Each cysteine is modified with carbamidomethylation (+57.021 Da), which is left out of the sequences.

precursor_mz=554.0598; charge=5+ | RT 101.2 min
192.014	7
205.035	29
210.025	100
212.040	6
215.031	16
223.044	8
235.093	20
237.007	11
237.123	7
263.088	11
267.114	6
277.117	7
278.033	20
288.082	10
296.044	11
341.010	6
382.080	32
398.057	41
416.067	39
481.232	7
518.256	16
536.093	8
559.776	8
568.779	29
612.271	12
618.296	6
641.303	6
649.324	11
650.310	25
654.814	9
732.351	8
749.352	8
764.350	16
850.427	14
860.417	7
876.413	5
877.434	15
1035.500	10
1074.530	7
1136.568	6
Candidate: MMMQSGRKGTDIMYTGTLDCWRK
Confidence: 0.90
Modifications: only the fixed ones
Theoretical neutral mass: 2765.2580 Da
Precursor mass error: +1.7 ppm
Matched intensity: 30%
Bonds covered: 8 of 22
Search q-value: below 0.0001
Observed mass: 2765.263 Da
Residues the ladder does not order: M3-D11, I12-M13, G16-T17, C20-K23
Assigned peaks: 568.779 -> y_9^2; 650.310 -> y_10^2; 235.093 -> a_2; 764.350 -> y_5; 518.256 -> y_8^2; 877.434 -> y_6; 612.271 -> b_11^2; 649.324 -> y_4; 263.088 -> b_2; 1035.500 -> y_8; 559.776 -> y_9-H2O^2; 481.232 -> y_7-NH3^2; 641.303 -> y_10-H2O^2

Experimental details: Species listed for the study: Homo sapiens and Mus musculus. Enzyme: trypsin. Instrument used: Q Exactive.